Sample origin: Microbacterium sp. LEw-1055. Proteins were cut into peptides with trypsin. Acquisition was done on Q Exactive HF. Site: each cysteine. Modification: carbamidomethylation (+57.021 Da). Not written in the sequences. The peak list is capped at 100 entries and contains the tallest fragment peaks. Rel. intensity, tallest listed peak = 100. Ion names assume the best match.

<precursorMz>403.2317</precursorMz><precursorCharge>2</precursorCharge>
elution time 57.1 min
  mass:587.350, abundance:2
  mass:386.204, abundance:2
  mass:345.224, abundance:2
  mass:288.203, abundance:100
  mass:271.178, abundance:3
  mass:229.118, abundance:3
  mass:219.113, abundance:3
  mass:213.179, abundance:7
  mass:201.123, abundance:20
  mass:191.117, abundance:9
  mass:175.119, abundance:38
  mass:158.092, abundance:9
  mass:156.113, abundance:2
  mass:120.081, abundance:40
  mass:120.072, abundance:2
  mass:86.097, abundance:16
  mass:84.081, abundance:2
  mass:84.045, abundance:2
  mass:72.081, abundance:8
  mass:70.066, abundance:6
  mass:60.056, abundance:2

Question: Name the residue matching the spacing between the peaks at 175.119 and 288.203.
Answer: With a residue mass of 113.084, leucine or isoleucine (L/I) matches the gap of 113.084.

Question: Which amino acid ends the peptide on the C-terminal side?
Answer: Arginine (R).

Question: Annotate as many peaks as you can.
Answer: 175.119 [y1]; 288.203 [y2]; 345.224 [y3]; 587.350 [y5]; 219.113 [b2]; 158.092 [y1-NH3]; 271.178 [y2-NH3]; 191.117 [a2]; 84.045 [E-H2O immonium]; 86.097 [L/I immonium]; 120.081 [F immonium]

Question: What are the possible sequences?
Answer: FAEIGLR, secure, 98%

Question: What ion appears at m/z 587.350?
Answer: m/z 587.350, ion y5, the last 5 residues (EIGLR), charge 1+.

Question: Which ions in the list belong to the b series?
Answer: b2.

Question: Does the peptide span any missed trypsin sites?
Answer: No missed cleavages.